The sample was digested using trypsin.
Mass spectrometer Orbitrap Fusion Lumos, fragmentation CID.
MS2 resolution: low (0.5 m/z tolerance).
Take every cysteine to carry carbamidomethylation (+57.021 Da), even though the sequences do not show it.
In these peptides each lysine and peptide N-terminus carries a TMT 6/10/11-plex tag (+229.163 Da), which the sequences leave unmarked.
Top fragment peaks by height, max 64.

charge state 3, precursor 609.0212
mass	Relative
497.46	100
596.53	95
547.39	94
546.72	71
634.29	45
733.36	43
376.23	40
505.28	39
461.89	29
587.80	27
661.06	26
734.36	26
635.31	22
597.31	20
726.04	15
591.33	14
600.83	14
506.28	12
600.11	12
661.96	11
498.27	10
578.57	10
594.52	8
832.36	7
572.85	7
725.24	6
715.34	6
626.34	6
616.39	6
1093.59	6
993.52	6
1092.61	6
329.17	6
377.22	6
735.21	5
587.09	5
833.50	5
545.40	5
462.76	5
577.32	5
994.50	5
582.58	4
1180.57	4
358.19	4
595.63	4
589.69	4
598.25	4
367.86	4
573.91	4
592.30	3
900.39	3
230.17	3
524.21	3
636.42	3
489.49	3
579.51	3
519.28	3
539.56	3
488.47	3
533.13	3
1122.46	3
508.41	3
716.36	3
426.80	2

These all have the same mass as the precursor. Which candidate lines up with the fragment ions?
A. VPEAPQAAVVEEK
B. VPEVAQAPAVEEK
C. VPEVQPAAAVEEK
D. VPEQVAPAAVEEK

Answer: A (VPEAPQAAVVEEK).

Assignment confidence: 0.99
Annotation: {"376.23": "y1", "505.28": "y2", "634.29": "y3", "733.36": "y4", "832.36": "y5", "600.83": "y9++", "329.17": "b1", "626.34": "b4", "461.89": "b7++", "993.52": "b8", "497.46": "b8++", "1092.61": "b9", "546.72": "b9++", "596.53": "b10++", "661.06": "b11++", "616.39": "y3-H2O", "715.34": "y4-H2O", "591.33": "y9-H2O++", "587.80": "b10-H2O++ or b10-NH3++", "377.22": "y1 13C", "506.28": "y2 13C", "635.31": "y3 13C", "734.36": "y4 13C", "994.50": "b8 13C"}